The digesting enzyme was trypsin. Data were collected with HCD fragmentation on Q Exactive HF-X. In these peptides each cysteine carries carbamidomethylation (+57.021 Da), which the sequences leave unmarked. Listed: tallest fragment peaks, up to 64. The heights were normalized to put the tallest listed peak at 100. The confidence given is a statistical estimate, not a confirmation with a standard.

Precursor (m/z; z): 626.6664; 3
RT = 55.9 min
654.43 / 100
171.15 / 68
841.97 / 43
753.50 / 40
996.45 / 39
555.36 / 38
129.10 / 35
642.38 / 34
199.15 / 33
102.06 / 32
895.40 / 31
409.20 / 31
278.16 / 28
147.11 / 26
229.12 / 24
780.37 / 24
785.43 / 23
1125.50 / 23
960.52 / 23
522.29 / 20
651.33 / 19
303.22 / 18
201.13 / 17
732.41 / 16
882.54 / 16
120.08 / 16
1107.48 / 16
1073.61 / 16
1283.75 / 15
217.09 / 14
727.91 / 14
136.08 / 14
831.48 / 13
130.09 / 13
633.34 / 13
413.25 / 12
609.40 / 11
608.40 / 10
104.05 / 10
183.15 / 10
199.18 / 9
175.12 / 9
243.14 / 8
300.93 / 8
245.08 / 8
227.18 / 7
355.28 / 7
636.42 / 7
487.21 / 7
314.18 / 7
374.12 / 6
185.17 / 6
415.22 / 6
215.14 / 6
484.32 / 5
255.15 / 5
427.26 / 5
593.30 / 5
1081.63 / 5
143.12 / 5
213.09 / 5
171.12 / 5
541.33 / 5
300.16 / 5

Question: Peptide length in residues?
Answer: Residues: 16.

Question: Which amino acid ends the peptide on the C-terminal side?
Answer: K (lysine).

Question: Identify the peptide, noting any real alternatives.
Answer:
- KLIEAVVETDEELMMK (99%)

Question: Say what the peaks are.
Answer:
| m/z | ion |
|---|---|
| 102.06 | Imm-E |
| 104.05 | Imm-M |
| 129.10 | y1-H2O |
| 130.09 | y1-NH3 |
| 143.12 | int(AV-CO) |
| 147.11 | y1 |
| 171.12 | int(AV) |
| 171.15 | int(VV-CO) |
| 199.15 | int(VV) |
| 199.18 | int(LI-CO) |
| 201.13 | int(VE-CO) |
| 215.14 | int(IE-CO) |
| 217.09 | int(TD) |
| 227.18 | int(LI) |
| 229.12 | int(VE) |
| 243.14 | int(IE) |
| 245.08 | int(DE) |
| 278.16 | y2 |
| 300.16 | int(EAV) |
| 314.18 | int(IEA) |
| 355.28 | b3 |
| 374.12 | int(DEE) |
| 409.20 | y3 |
| 413.25 | int(IEAV) |
| 427.26 | int(LIEA) |
| 484.32 | b4 |
| 487.21 | int(DEEL) |
| 522.29 | y4 |
| 555.36 | b5 |
| 636.42 | b6-H2O |
| 651.33 | y5 |
| 654.43 | b6 |
| 753.50 | b7 |
| 780.37 | y6 |
| 882.54 | b8 |
| 895.40 | y7 |
| 996.45 | y8 |
| 1107.48 | y9-H2O |
| 1125.50 | y9 |